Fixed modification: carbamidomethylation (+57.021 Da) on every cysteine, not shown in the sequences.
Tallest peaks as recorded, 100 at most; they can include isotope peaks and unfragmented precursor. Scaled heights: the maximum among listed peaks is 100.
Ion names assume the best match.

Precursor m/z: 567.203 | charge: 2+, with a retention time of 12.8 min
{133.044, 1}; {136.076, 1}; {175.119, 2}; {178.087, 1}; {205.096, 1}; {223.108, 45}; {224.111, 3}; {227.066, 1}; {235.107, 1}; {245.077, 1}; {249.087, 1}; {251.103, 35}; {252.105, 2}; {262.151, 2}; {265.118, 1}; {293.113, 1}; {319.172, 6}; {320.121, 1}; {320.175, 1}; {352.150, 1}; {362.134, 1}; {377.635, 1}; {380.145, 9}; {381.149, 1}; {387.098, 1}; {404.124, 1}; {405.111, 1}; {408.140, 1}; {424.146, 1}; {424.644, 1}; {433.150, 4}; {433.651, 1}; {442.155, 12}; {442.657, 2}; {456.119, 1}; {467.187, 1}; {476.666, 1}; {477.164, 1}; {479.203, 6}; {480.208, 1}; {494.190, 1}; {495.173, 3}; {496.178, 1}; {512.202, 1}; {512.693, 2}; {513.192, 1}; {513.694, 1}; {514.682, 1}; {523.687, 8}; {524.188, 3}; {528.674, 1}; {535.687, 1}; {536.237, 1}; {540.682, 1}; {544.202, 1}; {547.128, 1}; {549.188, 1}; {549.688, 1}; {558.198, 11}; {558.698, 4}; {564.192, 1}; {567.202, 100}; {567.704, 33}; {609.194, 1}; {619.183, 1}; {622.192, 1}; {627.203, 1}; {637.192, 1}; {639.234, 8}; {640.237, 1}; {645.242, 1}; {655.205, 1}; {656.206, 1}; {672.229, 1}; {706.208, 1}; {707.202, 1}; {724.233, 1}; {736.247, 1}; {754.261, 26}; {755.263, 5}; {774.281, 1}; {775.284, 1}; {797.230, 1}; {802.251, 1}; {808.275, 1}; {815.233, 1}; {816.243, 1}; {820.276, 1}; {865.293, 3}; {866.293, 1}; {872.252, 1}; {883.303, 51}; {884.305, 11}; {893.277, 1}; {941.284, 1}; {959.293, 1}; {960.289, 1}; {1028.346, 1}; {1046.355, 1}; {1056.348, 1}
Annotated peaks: 175.119 = y1 +R, 262.151 = y2 +S, 319.172 = y3 +G, 479.203 = y4 +C, 639.234 = y5 +C, 320.121 = y5(2+), 754.261 = y6 +D, 377.635 = y6(2+), 883.303 = y7 +E, 442.155 = y7(2+), 523.687 = y8(2+) +Y, 251.103 = b2 +SY, 380.145 = b3 +E, 495.173 = b4 +D, 655.205 = b5 +C, 815.233 = b6 +C, 872.252 = b7 +G, 959.293 = b8 +S, 736.247 = y6-H2O, 865.293 = y7-H2O, 433.150 = y7-H2O(2+), 1028.346 = y8-H2O, 514.682 = y8-H2O(2+), 362.134 = b3-H2O, 477.164 = b4-H2O, 637.192 = b5-H2O, 797.230 = b6-H2O, 941.284 = b8-H2O, 223.108 = a2, 352.150 = a3, 627.203 = a5, 558.198 = p-H2O(2+), 567.202 = p(2+), 227.066 = int. ED-H2O, 245.077 = int. ED, 265.118 = int. YE-CO, 293.113 = int. YE, 408.140 = int. YED, 133.044 = C(cam) immonium, 136.076 = Y immonium, 224.111 = a2 iso1, 252.105 = b2 iso1, 320.175 = y3 iso1, 381.149 = b3 iso1, 433.651 = y7-H2O(2+) iso1, 442.657 = y7(2+) iso1, 480.208 = y4 iso1, 496.178 = b4 iso1, 524.188 = y8(2+) iso1, 558.698 = p-H2O(2+) iso1, 567.704 = p(2+) iso1, 640.237 = y5 iso1, 656.206 = b5 iso1, 755.263 = y6 iso1, 816.243 = b6 iso1, 866.293 = y7-H2O iso1, 884.305 = y7 iso1, 960.289 = b8 iso1
Possible peptides:
#1 SYEDCCGSR: 99%
Mods: only the fixed ones
Molecular formula: C42H64N14O19S2
Monoisotopic mass: 1132.3914 Da
Backbone bonds with an ion: 8 of 8
Observed mass: 1132.391 Da
Order not fixed by the main ion series: none

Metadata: Sample details: run type: standard. Peptide fragmentation: HCD. Sample: chemically synthesised peptides.